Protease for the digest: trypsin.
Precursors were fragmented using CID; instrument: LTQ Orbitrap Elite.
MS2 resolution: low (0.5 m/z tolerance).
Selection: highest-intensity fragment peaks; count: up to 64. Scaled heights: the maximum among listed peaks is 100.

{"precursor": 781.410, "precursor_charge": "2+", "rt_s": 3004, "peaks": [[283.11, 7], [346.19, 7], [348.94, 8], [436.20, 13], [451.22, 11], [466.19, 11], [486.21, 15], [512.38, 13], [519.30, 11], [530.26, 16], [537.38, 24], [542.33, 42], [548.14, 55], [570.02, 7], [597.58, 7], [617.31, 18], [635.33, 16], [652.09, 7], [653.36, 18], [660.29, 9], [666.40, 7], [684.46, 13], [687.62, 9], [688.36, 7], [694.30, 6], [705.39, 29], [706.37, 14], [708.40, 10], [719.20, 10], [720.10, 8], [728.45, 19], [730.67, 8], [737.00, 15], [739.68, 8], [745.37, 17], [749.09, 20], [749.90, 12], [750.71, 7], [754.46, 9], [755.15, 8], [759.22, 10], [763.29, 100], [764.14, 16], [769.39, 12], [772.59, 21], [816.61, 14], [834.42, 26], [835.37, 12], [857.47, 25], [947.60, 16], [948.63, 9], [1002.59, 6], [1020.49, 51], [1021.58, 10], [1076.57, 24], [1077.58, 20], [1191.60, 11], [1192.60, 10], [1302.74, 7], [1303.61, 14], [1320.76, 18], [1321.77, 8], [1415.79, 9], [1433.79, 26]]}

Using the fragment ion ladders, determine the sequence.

The precursor has m/z 781.410 and charge 2+, which gives a neutral mass of 1560.805 Da.

We read the y series from the C-terminus, starting from water plus a proton (19.018):
y 542.33: +523.31 = a gap, left open
y 705.39: +163.06 = Y
y 834.42: +129.03 = E
y 947.60: +113.18 = L/I
y 1076.57: +128.97 = E
y 1191.60: +115.03 = D
y 1320.76: +129.16 = E
y 1433.79: +113.03 = L/I
The gap from the last y ion to the whole peptide (MH+) is 128.02, which corresponds to K/Q

The b-ion series, read from the N-terminus, with a start of 1.007 (one proton):
b 486.21: +485.20 = a gap, left open
b 728.45: +242.24 = a gap that could be E + L/I, or K/Q + N
b 857.47: +129.02 = E
b 1020.49: +163.02 = Y
b 1415.79: +395.30 = a gap, left open
The last b ion falls 128.01 short of MH+ minus water, which corresponds to K/Q

Together the steps give (K/Q)LEDELEY[395.30](K/Q), with each open stretch written as its mass. Any L could be I.

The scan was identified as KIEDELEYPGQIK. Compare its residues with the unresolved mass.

The gap of 395.30 is PGQI, calculated 395.217.
Its calculated mass is 1560.804 Da, and the precursor gives 1560.805.

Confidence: firm, 99%
Fragment annotation:
m/z 486.21: b4
m/z 542.33: y5
m/z 688.36: y6-17
m/z 705.39: y6
m/z 706.37: y6 isotope
m/z 708.40: b12^2 or y12-18^2
m/z 728.45: b6
m/z 772.59: parent-18^2
m/z 834.42: y7
m/z 835.37: y7 isotope
m/z 857.47: b7
m/z 947.60: y8
m/z 948.63: y8 isotope
m/z 1002.59: b8-18
m/z 1020.49: b8
m/z 1021.58: b8 isotope
m/z 1076.57: y9
m/z 1077.58: y9 isotope
m/z 1191.60: y10
m/z 1192.60: y10 isotope
m/z 1303.61: y11-17
m/z 1320.76: y11
m/z 1321.77: y11 isotope
m/z 1415.79: b12
m/z 1433.79: y12